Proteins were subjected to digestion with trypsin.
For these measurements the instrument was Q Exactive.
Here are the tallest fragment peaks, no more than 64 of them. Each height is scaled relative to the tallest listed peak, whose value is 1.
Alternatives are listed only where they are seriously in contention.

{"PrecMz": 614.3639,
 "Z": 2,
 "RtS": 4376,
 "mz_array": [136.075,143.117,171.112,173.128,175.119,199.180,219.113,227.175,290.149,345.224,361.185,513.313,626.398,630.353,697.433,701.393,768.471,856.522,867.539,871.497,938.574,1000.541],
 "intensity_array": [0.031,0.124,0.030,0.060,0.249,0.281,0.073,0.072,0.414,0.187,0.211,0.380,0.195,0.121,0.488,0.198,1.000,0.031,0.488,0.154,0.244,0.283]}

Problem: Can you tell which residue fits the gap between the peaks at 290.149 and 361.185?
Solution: Peak-to-peak difference 71.036; matches alanine (A), residue mass 71.037.

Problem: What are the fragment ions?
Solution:
175.119 y1
513.313 y5
626.398 y6
697.433 y7
768.471 y8
867.539 y9
938.574 y10
290.149 b3
361.185 b4
143.117 int AV-CO
171.112 int AV
219.113 int AF

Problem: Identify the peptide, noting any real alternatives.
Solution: AAFAVAALPLGAR
Estimated confidence: near certain, 99%

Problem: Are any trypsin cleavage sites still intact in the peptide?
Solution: The peptide contains none.

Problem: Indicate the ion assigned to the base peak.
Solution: The m/z 768.471 peak is y8, meaning the last 8 residues (AALPLGAR), charge 1+.

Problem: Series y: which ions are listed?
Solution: y1, y5, y6, y7, y8, y9 and y10.

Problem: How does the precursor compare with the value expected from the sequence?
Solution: The m/z should be 614.3640 in theory, so the error is -0.2 ppm.